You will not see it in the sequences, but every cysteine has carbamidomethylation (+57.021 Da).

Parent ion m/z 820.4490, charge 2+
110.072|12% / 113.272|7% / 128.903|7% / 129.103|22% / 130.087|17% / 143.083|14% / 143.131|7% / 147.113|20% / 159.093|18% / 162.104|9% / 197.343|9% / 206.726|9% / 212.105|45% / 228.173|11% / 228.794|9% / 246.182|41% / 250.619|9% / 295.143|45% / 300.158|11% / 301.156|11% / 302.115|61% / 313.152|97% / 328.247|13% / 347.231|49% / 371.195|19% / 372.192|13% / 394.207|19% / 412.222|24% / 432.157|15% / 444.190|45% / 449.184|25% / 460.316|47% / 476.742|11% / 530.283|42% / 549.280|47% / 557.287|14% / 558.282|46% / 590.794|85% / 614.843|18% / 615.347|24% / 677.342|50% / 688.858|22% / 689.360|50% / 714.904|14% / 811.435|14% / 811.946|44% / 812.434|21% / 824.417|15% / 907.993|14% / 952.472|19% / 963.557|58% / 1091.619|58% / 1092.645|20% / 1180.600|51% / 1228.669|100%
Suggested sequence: PNTVHQFQLDITVK
Estimated confidence: 99%
Runners-up: none close
Modified residues: none; Formula: C74H118N20O22; Calculated mass: 1638.8730 Da; Source protein: NADH dehydrogenase [ubiquinone] 1 alpha subcomplex subunit 6 (NDUFA6, P56556); Order not fixed by the main ion series: P1-N2, L9-D10
Explained peaks:
110.072  immonium H
129.103  y1-H2O+
130.087  y1-NH3+
147.113  y1+
212.105  b2+
228.173  y2-H2O+
246.182  y2+
295.143  b3-H2O+
313.152  b3+
347.231  y3+
394.207  b4-H2O+
412.222  b4+
460.316  y4+
476.742  b8++
549.280  b5+
590.794  b10++
614.843  y10++
615.347  y10++ iso1
677.342  b6+
688.858  b12-H2O++
714.904  y12++
811.435  parent-H2O++
811.946  parent-NH3++
824.417  b7+
952.472  b8+
963.557  y8+
1091.619  y9+
1228.669  y10+

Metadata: Biological source: Homo sapiens. The experiment used HCD for fragmentation.